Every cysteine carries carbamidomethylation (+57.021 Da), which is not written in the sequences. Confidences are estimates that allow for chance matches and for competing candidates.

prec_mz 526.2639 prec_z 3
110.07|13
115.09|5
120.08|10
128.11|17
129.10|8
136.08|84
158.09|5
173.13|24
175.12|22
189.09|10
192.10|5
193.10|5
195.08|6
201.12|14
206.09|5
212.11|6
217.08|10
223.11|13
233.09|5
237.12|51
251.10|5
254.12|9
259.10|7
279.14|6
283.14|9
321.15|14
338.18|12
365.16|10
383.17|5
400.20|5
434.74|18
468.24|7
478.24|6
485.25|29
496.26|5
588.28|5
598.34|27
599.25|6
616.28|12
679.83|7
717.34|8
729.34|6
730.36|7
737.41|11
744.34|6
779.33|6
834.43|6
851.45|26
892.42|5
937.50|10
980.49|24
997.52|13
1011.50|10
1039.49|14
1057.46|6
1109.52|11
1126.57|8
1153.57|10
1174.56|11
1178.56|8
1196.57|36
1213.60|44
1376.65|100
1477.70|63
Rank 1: VTYSEENRIFYR
Certainty: very high
Elemental formula: C71H105N19O22 | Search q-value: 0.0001 | Protein: Urea transporter (SLC14A1, G1SRM9) | Precursor neutral mass: 1575.770 Da
Interpreted peaks: 175.12 (y1 +R); 338.18 (y2 +Y); 485.25 (y3 +F); 598.34 (y4 +I); 434.74 (y6++ +NR); 997.52 (y7 +E); 1126.57 (y8 +E); 1213.60 (y9 +S); 1376.65 (y10 +Y); 1477.70 (y11 +T); 201.12 (b2 +VT); 158.09 (y1-NH3); 321.15 (y2-NH3); 737.41 (y5-NH3); 851.45 (y6-NH3); 980.49 (y7-NH3); 1109.52 (y8-NH3); 1196.57 (y9-NH3); 679.83 (y10-H2O++); 730.36 (y11-H2O++); 173.13 (a2); 189.09 (int SE-CO); 217.08 (int SE); 233.09 (int YS-H2O); 251.10 (int YS); 400.20 (int ENR); 120.08 (Imm-F); 136.08 (Imm-Y)

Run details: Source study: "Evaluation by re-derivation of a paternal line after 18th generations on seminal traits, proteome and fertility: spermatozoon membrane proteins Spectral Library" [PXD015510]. The material is from Oryctolagus cuniculus cuniculus. The study asks whether 18 generations of selection for daily growth in a paternal rabbit line changed seminal traits, seminal plasma and sperm proteome, and fertility, comparing two groups re-derived from vitrified embryos. This dataset is the spectral library for spermatozoon membrane proteins, built from a pool of all membrane samples. Recorded for this sample: strain: paternal line R; material: spermatozoa. For digestion, trypsin was used. Acquisition was done on TripleTOF 5600.